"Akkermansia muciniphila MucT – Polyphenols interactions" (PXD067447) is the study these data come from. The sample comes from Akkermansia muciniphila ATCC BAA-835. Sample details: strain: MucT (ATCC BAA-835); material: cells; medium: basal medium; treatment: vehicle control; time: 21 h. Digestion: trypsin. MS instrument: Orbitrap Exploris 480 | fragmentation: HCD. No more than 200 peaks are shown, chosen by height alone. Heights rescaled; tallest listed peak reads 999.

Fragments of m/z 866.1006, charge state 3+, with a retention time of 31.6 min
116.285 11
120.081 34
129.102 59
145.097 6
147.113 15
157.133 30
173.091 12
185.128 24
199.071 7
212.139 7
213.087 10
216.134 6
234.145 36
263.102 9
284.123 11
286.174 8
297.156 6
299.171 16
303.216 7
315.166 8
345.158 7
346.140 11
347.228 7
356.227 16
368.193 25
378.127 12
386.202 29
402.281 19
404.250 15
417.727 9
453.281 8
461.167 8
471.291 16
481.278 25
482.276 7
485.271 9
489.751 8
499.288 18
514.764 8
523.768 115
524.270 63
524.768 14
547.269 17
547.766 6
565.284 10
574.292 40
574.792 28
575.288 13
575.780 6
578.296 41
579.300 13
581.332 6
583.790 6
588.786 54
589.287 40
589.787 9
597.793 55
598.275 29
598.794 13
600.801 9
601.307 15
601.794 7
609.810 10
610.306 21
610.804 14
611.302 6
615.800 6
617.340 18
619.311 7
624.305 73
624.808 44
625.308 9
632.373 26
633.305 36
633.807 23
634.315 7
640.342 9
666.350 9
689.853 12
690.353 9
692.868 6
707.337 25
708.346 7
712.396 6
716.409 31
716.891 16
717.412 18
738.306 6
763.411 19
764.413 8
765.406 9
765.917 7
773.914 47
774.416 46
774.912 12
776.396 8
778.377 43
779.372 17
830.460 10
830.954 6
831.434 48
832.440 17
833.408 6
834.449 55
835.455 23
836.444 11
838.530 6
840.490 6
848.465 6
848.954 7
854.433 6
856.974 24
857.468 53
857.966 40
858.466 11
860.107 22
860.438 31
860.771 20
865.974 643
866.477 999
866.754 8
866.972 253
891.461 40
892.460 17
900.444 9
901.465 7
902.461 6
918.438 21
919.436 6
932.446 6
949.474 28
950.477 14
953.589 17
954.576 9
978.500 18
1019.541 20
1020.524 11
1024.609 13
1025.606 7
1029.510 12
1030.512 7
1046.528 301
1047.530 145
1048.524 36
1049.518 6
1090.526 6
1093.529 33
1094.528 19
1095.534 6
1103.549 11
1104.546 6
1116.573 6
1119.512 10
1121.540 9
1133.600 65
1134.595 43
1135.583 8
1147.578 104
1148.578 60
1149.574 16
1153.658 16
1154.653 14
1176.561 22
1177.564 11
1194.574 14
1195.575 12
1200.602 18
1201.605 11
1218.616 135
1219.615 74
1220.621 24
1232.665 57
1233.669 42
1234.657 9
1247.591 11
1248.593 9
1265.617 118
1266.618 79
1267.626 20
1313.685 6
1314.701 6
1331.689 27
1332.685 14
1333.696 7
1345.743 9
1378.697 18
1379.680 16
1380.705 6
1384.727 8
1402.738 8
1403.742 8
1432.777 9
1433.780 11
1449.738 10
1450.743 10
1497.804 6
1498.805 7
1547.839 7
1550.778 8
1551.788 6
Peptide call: KVQGGFVDFDTAIATPDAMTEVRK (confidence 90%)
Molecular formula: C114H182N30O37S | Mass error: -7.8 ppm | Share of listed intensity explained: 45% | Order not fixed by the main ion series: K1-Q3, G4-F6, T20-E21
Identified fragments:
imm F	120.081
y1-H2O	129.102
internal TA-CO	145.097
y1	147.113
internal AI-CO	157.133
internal TA	173.091
internal AI	185.128
internal PD	213.087
internal DF	263.102
internal PDA	284.123
internal TAI	286.174
y2	303.216
b3	356.227
internal DFD	378.127
y3	402.281
y7²⁺	417.727
b9²⁺	489.751
y9-H2O²⁺	514.764
y9²⁺	523.768
y9²⁺ isotope	524.270
y9²⁺ 2nd isotope	524.768
b10²⁺	547.269
b10²⁺ isotope	547.766
y10-H2O²⁺	565.284
y10²⁺	574.292
y10²⁺ isotope	574.792
b11-H2O²⁺	588.786
b11-H2O²⁺ isotope	589.287
b11-H2O²⁺ 2nd isotope	589.787
b11²⁺	597.793
y11-H2O²⁺	600.801
y11²⁺	609.810
b6	617.340
b12-H2O²⁺	624.305
b12-H2O²⁺ isotope	624.808
b12-H2O²⁺ 2nd isotope	625.308
y5	632.373
b12²⁺	633.305
b12²⁺ isotope	633.807
y12²⁺	666.350
b13²⁺	689.853
b13²⁺ isotope	690.353
y13-H2O²⁺	692.868
b7	716.409
b7 isotope	717.412
y6	763.411
y6 isotope	764.413
b8	831.434
b8 isotope	832.440
y7	834.449
y7 isotope	835.455
parent-H2O³⁺	860.107
parent-H2O³⁺ isotope	860.438
parent-H2O³⁺ 2nd isotope	860.771
y8-NH3	932.446
y8	949.474
y8 isotope	950.477
b9	978.500
y9-NH3	1029.510
y9-NH3 isotope	1030.512
y9	1046.528
y9 isotope	1047.530
y9 2nd isotope	1048.524
y9 3rd isotope	1049.518
b10	1093.529
b10 isotope	1094.528
b10 2nd isotope	1095.534
y10	1147.578
y10 isotope	1148.578
y10 2nd isotope	1149.574
b11-H2O	1176.561
b11-H2O isotope	1177.564
b11	1194.574
b11 isotope	1195.575
y11-H2O	1200.602
y11-H2O isotope	1201.605
y11	1218.616
y11 isotope	1219.615
y11 2nd isotope	1220.621
b12-H2O	1247.591
b12-H2O isotope	1248.593
b12	1265.617
b12 isotope	1266.618
b12 2nd isotope	1267.626
y12-H2O	1313.685
y12	1331.689
y12 isotope	1332.685
y12 2nd isotope	1333.696
b13	1378.697
y13-H2O	1384.727
y13	1402.738
y13 isotope	1403.742
b14	1449.738
b14 isotope	1450.743
b15	1550.778
b15 isotope	1551.788